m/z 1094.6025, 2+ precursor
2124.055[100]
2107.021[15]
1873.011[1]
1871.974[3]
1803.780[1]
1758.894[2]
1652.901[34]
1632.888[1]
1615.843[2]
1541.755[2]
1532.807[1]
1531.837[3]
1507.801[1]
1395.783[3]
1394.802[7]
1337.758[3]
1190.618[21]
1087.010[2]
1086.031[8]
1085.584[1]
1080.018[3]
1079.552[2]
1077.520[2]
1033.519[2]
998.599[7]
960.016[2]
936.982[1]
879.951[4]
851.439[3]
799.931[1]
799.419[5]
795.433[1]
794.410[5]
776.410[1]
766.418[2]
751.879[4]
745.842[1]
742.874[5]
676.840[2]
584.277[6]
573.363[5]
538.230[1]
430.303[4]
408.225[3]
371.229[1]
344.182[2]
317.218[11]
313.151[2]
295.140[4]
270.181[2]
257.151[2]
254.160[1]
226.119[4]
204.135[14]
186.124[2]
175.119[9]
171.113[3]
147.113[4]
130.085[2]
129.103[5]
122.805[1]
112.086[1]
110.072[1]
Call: VAVTGQTHGPELPQSIE(me)LIGK, highly likely, 90%
Chemical formula: C97H162N26O31
Intensity explained: 41%
Bond coverage: 15 of 20
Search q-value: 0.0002
Protein match: Glutamate--tRNA ligase (gltX, P22250)
Position in protein: 453-473
Measured neutral mass: 2187.190 Da
Ions assigned:
- 147.11: y1
- 204.14: y2
- 317.22: y3
- 430.30: y4
- 573.36: y5
- 998.60: y9
- 1337.76: y12
- 1394.80: y13
- 1531.84: y14
- 766.42: y14^2
- 1632.89: y15
- 960.02: y18^2
- 171.11: b2
- 270.18: b3
- 371.23: b4
- 794.41: b8
- 851.44: b9
- 1077.52: b11
- 1190.62: b12
- 751.88: b15^2
- 1615.84: b16
- 1758.89: b17
- 879.95: b17^2
- 1871.97: b18
- 129.10: y1-H2O
- 130.09: y1-NH3
- 186.12: y2-H2O
- 776.41: b8-H2O
- 742.87: b15-H2O^2
- 799.42: b16-H2O^2
- 1085.58: p-H2O^2
- 295.14: int PQS-H2O
- 313.15: int PQS
- 344.18: int SIE(me)
- 110.07: immonium H

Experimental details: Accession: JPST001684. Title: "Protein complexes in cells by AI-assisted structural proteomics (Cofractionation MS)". The sample comes from Bacillus subtilis subsp. subtilis str. 168. Conditions of this sample: strain: 168. The proteins underwent trypsin digestion. Spectra from Q Exactive.